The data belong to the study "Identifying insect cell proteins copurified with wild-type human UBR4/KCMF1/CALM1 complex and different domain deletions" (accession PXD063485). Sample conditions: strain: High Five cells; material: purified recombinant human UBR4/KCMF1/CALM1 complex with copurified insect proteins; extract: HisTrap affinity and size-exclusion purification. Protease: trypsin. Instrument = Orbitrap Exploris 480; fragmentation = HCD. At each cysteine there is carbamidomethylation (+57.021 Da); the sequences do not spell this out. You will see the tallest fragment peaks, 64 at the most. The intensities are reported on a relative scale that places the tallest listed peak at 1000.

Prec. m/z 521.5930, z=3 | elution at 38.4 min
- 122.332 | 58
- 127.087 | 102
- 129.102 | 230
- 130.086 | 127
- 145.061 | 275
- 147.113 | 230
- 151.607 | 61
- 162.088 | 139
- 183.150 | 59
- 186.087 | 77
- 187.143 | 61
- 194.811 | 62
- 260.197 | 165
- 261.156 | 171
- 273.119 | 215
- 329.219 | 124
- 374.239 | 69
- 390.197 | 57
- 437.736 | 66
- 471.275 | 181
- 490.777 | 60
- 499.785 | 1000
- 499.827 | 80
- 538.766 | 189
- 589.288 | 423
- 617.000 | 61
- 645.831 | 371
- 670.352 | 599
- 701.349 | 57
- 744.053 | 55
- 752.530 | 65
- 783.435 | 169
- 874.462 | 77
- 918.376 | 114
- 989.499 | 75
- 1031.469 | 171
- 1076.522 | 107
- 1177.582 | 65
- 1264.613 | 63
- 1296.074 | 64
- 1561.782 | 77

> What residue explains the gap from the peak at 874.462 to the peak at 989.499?
Measured gap 115.037 versus residue mass 115.027: a match to aspartate (D).

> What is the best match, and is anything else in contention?
1) SGQLTSDAEREELK (confidence 0.99)

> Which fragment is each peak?
129.102 [y1-H2O], 130.086 [y1-NH3], 145.061 [b2], 147.113 [y1], 260.197 [y2], 273.119 [b3], 437.736 [y7++], 538.766 [y9++], 589.288 [y10++], 645.831 [y11++], 701.349 [y12-NH3++], 874.462 [y7], 989.499 [y8], 1076.522 [y9]

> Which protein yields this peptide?
Integrator complex subunit 2 (LOC113500971, A0A7E5WAJ7), residues 874 to 887.

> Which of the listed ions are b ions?
b2 and b3.

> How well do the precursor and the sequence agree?
Calculated m/z 521.5934 implies an error of -0.8 ppm.

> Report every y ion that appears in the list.
y1, y2, y7, y8, y9, y10 and y11.